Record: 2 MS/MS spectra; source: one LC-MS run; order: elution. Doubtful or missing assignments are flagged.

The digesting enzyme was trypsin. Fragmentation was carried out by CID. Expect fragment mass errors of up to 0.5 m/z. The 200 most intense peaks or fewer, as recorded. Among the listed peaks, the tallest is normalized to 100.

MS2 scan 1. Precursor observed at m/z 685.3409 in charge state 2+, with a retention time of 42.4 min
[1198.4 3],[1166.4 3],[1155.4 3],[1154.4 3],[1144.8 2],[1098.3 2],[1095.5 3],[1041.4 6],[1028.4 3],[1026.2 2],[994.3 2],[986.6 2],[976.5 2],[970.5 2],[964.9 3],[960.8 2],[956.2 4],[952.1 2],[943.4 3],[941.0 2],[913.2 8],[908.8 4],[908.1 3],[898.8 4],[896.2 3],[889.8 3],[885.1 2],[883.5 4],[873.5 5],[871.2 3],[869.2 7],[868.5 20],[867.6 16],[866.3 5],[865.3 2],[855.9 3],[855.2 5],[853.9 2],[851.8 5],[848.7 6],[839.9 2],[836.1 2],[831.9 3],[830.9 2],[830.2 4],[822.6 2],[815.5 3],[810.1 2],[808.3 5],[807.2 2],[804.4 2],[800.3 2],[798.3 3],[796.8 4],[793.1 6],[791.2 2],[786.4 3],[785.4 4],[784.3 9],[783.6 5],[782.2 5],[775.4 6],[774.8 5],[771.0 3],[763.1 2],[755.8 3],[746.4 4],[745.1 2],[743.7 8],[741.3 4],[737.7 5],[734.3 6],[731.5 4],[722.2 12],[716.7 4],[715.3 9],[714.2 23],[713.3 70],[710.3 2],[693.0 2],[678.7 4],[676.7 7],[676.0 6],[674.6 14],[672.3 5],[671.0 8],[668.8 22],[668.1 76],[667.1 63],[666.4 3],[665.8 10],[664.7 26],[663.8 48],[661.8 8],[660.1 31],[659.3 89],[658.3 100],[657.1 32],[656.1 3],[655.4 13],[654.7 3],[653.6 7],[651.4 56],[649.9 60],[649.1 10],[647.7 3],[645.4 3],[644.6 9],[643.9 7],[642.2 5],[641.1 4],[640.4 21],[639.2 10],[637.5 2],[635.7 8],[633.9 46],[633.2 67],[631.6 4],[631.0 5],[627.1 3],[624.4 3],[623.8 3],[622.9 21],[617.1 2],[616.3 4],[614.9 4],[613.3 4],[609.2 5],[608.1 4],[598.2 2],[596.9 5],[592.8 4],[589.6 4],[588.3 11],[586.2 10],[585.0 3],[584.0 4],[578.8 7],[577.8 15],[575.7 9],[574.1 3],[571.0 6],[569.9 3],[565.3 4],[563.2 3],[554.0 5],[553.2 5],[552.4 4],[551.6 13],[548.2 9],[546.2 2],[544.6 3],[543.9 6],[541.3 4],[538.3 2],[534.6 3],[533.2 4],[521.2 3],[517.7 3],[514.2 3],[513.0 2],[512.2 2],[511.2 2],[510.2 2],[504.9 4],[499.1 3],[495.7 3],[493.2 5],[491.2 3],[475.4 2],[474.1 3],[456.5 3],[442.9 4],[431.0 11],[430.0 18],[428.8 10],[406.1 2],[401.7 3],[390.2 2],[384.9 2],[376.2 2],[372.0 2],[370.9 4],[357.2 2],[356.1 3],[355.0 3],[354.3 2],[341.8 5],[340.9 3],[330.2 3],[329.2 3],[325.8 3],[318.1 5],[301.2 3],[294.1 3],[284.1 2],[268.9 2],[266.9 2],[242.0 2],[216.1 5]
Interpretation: SQLQEAPPE[Carbamidomethyl]WK (30%); SQLQEAPPEWK[Carbamidomethyl] (10%)
Peak identities, taking the likeliest candidate: y5 (713.3); b6 (657.1); y5 isotope (714.2); b6-17 (640.4); y9^2 (577.8); b6-18 (639.2); b5 (586.2); y6 (784.3); b2 (216.1); y6 isotope (785.4); y4 (616.3); b3 (329.2)

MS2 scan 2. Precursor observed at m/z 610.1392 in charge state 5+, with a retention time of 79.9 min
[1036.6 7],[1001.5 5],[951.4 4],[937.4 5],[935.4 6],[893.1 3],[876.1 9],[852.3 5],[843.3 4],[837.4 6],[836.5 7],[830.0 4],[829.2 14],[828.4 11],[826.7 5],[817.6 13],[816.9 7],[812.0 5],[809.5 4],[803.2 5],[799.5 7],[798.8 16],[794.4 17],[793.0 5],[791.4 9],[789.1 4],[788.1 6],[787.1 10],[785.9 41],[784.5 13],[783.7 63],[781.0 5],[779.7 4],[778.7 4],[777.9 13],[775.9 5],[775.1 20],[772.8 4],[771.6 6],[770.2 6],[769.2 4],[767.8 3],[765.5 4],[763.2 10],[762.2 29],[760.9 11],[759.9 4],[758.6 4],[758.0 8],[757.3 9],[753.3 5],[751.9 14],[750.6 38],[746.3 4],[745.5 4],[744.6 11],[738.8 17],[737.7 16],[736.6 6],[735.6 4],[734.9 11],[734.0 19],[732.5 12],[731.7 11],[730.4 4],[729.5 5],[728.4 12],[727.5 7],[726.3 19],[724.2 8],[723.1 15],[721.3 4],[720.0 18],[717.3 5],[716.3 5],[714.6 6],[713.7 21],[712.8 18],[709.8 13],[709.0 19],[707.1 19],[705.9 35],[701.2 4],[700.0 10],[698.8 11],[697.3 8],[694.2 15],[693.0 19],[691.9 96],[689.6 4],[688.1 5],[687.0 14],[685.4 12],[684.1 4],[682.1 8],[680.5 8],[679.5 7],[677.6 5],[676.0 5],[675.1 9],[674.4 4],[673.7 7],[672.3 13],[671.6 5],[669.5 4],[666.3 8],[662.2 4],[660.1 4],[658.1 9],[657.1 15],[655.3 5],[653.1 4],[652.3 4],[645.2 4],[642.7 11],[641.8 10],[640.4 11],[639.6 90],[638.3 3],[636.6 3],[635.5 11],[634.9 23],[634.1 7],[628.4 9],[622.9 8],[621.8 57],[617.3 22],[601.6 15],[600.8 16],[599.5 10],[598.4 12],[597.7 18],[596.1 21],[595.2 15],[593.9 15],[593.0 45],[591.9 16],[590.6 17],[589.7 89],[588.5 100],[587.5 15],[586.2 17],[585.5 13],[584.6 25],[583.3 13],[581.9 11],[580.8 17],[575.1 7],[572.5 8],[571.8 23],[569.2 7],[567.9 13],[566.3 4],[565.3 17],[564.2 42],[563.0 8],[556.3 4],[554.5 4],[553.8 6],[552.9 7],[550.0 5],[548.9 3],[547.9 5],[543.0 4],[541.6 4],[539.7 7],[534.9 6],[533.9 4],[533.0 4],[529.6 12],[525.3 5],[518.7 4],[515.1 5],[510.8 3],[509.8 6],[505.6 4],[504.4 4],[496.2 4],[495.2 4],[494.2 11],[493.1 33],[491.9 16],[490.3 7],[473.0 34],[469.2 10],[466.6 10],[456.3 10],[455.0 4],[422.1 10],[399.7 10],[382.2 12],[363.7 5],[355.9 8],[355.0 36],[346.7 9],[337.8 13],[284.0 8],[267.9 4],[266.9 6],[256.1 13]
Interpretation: [Carbamidomethyl]-LLGNMIVIVLGHHLGKDFTPAAQAAFQK (60%)
Peak identities: y22^3 (783.7); y5 (564.2); b22^3 (785.9); y21^3 (750.6); y4 (493.1); y5 isotope (565.3); b5 (586.2); a2 (256.1); y4 isotope (494.2); y3 (422.1); b2 (284.0)